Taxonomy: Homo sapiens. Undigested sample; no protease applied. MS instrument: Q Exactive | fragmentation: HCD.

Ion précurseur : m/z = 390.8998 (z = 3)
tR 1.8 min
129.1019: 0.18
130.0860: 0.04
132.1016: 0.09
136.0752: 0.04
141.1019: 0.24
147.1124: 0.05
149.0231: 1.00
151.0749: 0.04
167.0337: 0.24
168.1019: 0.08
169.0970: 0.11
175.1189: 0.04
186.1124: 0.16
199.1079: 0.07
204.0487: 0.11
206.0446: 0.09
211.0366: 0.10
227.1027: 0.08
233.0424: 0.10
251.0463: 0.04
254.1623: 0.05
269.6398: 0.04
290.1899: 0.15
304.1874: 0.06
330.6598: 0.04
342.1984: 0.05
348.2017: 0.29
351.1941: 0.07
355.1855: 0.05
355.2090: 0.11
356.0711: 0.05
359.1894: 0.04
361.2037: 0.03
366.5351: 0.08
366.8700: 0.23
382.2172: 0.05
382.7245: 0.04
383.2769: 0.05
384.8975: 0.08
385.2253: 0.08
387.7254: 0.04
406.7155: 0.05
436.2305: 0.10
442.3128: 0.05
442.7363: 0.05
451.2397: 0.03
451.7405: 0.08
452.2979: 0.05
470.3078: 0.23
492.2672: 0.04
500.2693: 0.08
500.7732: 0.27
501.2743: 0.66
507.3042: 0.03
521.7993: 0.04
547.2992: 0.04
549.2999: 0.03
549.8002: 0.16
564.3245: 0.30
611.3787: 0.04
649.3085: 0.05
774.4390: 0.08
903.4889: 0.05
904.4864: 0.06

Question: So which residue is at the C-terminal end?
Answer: Residue: lysine (K).

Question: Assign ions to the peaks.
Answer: 147.1124 is y1, 507.3042 is y4, 564.3245 is y5, 351.1941 is y6^2+, 383.2769 is b3, 470.3078 is b4, 304.1874 is b5^2+, 361.2037 is b7^2+, 129.1019 is y1-H2O, 130.0860 is y1-NH3, 547.2992 is y5-NH3, 442.7363 is y8-NH3^2+, 452.2979 is b4-H2O, 442.3128 is a4, 384.8975 is precursor-H2O^3+, 385.2253 is precursor-NH3^3+

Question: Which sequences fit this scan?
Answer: RILSHGGFRK [near certain, 99%]

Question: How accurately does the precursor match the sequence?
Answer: From the calculated m/z, 390.9000, an error of -0.5 ppm follows.

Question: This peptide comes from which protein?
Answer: Interleukin enhancer-binding factor 2 (ILF2, Q12905), residues 319 to 328.

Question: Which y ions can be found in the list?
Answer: y1, y4, y5 and y6.

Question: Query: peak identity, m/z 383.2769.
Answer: At m/z 383.2769: b3, corresponding to the first 3 residues (RIL), charge 1+.